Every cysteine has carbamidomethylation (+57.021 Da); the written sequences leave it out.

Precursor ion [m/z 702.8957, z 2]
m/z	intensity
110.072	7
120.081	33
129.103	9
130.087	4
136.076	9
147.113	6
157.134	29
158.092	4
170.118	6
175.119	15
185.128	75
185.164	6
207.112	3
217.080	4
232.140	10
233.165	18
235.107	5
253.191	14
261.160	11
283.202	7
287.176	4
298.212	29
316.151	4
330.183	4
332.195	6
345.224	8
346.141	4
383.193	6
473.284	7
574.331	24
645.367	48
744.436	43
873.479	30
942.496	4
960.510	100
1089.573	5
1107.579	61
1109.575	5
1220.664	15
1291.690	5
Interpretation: LALFSEVATQLGR
Conf.: very high
Modified residues: none
Monoisotopic mass: 1403.7773 Da
Matched intensity: 87%
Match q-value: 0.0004
Interpreted peaks:
y9	960.510
b2	185.128
y10	1107.579
y6	645.367
y7	744.436
immonium F	120.081
y8	873.479
b3	298.212
a2	157.134
y5	574.331
LF-CO internal	233.165
y1	175.119
y11	1220.664
LF internal	261.160
y2	232.140
y3	345.224
y4	473.284
ALF internal	332.195
y12	1291.690
y10-H2O	1089.573
FS internal	235.107
y1-NH3	158.092
y9-H2O	942.496
SE internal	217.080
SEV internal	316.151
FS-CO internal	207.112

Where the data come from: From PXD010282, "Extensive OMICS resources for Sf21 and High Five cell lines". The study's record names Spodoptera frugiperda and Trichoplusia ni. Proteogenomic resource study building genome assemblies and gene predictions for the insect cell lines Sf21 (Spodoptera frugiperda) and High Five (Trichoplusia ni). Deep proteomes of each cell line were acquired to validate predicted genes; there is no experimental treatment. Recorded for this sample: strain: Sf21; material: cells; extract: tryptic peptides, high pH reversed-phase prefractionated; method: MaxQuant Andromeda peak list, HCD FTMS. Proteins were subjected to digestion with trypsin. Multiply charged fragments may be listed at their singly charged m/z, since the data were charge-deconvoluted.